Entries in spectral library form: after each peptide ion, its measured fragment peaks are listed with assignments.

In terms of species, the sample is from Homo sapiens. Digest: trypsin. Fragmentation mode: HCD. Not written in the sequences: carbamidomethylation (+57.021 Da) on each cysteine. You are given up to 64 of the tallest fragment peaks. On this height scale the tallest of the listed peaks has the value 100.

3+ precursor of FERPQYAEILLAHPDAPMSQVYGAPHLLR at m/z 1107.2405
```text
(110.07 54) = imm(H)
(175.12 11) = y1
(181.11 6)
(213.09 4) = internal-PD
(235.12 6) = internal-HP
(284.12 5) = internal-PDA
(288.20 4) = y2
(433.22 15) = b3
(511.24 6) = b8++
(567.78 23) = b9++
(624.32 27) = b10++
(635.40 32) = y5
(680.87 12) = b11++
(706.44 6) = y6
(716.38 9) = b12++
(734.89 10) = y13++
(763.46 19) = y7
(770.41 10) = y14++
(770.91 28)
(784.91 57) = b13++
(826.38 4)
(876.45 55) = y16++
(890.95 52) = b15++
(912.47 12)
(926.49 61)
(926.97 46)
(928.52 4)
(935.97 13) = y17-H2O++
(944.98 21) = y17++
(980.50 8) = y18++
(1015.20 5) = y27+++
(1021.47 15) = b8
(1025.59 13) = y9
(1037.04 5) = y19++
(1037.53 8) = y19++ isotope
(1040.52 7) = b18++
(1084.54 4)
(1088.22 4)
(1093.57 7) = y20++
(1101.24 8) = prec-H2O+++
(1101.57 28) = prec-NH3+++
(1117.50 4)
(1134.55 16) = b9
(1136.58 5)
(1148.07 6) = b20++
(1153.64 9) = y10
(1197.60 11) = b21++
(1240.68 13) = y11
(1247.64 19) = b10
(1279.13 5) = b22++
(1332.71 4)
(1343.17 9) = b24++
(1360.72 18) = b11
(1403.76 10) = a12
(1431.76 88) = b12
(1444.27 8)
(1468.77 54) = y13
(1539.81 31) = y14
(1568.82 47) = b13
(1654.84 9) = y15
(1655.82 7)
(1751.89 100) = y16
(1888.93 6) = y17
(1889.93 7) = y17 isotope
```
How sure: 99%

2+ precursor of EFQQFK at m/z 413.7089
```text
(110.07 2)
(120.08 44) = imm(F)
(129.07 3)
(129.10 20) = y1-H2O
(130.09 14) = y1-NH3
(136.08 2)
(147.11 25) = y1
(175.12 5)
(183.15 2)
(185.16 3)
(186.09 8)
(201.12 2)
(203.12 2)
(230.13 2)
(231.11 100)
(235.11 5)
(239.11 5)
(240.10 10)
(248.14 2) = internal-FQ-CO
(249.12 14) = a2
(257.12 4) = internal-QQ
(258.12 6)
(259.11 21) = b2-H2O
(266.65 4)
(267.14 2) = y4-NH3++
(276.13 9) = internal-FQ
(276.17 5) = y2-H2O
(294.18 35) = y2
(301.14 4)
(340.67 2) = y5-NH3++
(342.14 4)
(349.19 2) = y5++
(359.17 3)
(376.87 1)
(386.18 2)
(387.17 25) = b3-H2O
(394.88 1)
(404.19 2) = internal-FQQ
(404.23 15)
(405.21 29) = y3-NH3
(409.23 2)
(422.24 11) = y3
(498.26 1)
(498.76 1)
(515.27 5)
(516.25 20)
(532.29 13) = y4-H2O
(533.27 56) = y4-NH3
(550.30 13) = y4
(564.24 4)
(616.34 6)
(669.34 2)
(697.36 5) = y5
(729.32 1)
```
How sure: 99%